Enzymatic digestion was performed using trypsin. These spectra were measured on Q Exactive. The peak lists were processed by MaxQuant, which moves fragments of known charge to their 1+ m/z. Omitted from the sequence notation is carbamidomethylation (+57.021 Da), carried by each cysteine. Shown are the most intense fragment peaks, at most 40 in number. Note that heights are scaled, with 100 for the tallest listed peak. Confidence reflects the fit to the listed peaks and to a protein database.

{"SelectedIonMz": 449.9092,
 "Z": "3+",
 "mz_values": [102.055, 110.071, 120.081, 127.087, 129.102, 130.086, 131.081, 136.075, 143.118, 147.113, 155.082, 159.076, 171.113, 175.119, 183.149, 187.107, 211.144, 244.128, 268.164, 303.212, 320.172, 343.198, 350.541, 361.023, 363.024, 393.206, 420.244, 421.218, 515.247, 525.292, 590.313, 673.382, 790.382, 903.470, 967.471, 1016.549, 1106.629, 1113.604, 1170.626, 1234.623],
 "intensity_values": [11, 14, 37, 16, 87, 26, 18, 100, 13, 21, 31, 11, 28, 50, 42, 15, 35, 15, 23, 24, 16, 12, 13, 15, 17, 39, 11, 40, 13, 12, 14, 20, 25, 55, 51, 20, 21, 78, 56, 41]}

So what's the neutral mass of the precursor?
(m/z − 1.00728) × 3 = 1346.706 Da.

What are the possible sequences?
#1 IGPLLM[+15.9949]QM[+15.9949]EKR | 0.99

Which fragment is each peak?
175.119 = y1; 303.212 = y2; 967.471 = y7; 393.206 = y9³⁺; 1234.623 = y10; 171.113 = b2; 268.164 = b3; 790.382 = y6-CH4SO; 903.470 = y7-CH4SO; 1016.549 = y8-CH4SO; 1113.604 = y9-CH4SO; 1170.626 = y10-CH4SO; 143.118 = a2; 102.055 = imm. E